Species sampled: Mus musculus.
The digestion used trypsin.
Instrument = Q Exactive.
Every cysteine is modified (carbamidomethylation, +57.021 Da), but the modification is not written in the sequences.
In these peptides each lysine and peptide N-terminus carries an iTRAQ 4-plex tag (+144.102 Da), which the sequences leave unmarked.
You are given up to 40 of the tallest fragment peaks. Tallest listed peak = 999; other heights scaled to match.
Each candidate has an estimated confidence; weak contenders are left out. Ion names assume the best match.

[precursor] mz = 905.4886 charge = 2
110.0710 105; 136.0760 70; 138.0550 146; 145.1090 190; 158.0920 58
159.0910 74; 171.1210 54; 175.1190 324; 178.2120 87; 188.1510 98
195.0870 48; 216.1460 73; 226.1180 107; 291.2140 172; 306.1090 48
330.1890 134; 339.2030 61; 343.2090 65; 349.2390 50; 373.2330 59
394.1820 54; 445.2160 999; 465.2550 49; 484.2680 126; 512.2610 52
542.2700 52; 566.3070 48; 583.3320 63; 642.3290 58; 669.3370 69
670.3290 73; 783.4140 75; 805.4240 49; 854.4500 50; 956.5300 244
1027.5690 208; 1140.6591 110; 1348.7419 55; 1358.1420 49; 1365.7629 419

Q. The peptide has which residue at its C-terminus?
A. It is arginine (R).

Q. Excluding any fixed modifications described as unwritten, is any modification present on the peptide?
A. None to report.

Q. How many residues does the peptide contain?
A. A total of 15 residues.

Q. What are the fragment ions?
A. 445.2160 = b(3), 1365.7629 = y(12), 175.1190 = y(1), 956.5300 = y(8), 1027.5690 = y(9), 145.1090 = cleaved tag, 330.1890 = b(2), 1140.6591 = y(10), 226.1180 = int. PQ, 110.0710 = Imm-H, 188.1510 = a(1), 783.4140 = b(6), 216.1460 = b(1), 670.3290 = b(5), 136.0760 = Imm-Y, 669.3370 = int. PYLTHG, 583.3320 = y(5), 339.2030 = int. PQI, 642.3290 = a(5), 158.0920 = y(1)-NH3, 1348.7419 = y(12)-NH3, 542.2700 = b(4), 854.4500 = b(7), 465.2550 = y(4)-NH3, 566.3070 = y(5)-NH3, 195.0870 = int. HG

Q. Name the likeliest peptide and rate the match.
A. ANDPQIAPYLTHGLR, 99%

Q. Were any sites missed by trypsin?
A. There are none.

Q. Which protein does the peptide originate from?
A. EF-hand domain-containing family member B (Efhb, Q8CDU5), residues 332 to 346.